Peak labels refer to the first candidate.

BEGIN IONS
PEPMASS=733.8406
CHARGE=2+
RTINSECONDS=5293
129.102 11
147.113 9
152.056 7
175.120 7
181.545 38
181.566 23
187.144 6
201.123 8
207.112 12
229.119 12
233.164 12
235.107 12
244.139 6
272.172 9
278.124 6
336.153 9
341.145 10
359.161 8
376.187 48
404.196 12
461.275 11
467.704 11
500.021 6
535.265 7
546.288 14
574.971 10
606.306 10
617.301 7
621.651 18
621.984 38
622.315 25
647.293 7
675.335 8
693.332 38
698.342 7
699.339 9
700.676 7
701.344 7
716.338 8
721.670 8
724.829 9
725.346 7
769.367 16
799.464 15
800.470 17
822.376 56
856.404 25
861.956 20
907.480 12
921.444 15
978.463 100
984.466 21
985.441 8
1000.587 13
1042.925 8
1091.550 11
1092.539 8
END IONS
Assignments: 175.12 y1 | 207.11 a2 | 235.11 b2 | 244.14 y2-H2O | 336.15 b3 | 376.19 y6-H2O 2+ | 535.27 y4 | 606.31 y5 | 724.83 precursor-H2O 2+ | 769.37 y6 | 856.40 y7 | 984.47 y8
Top candidate: SFTFQSYAC[+57.0215]LSR
Estimated probability: 99%
Modifications: carbamidomethylation on C9
Theoretical neutral mass: 1465.6660 Da
Precursor mass error: +0.4 ppm
Intensity explained: 21%
Cleavages seen: 8 of 11
Organism: Mus musculus

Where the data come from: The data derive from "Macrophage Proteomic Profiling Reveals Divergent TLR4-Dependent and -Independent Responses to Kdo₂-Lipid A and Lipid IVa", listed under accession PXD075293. The origin of the sample is Mus musculus. Experimental condition: strain: immortalized bone-marrow-derived macrophages (iBMDM); material: cells; genotype: wild type; treatment: Pam3CSK4 priming then transfected Kdo2-lipid A (double stimulation); time: 6 h priming then 24 h transfection. Protease: trypsin. The spectra come from LTQ Orbitrap Elite, and fragmentation was by HCD.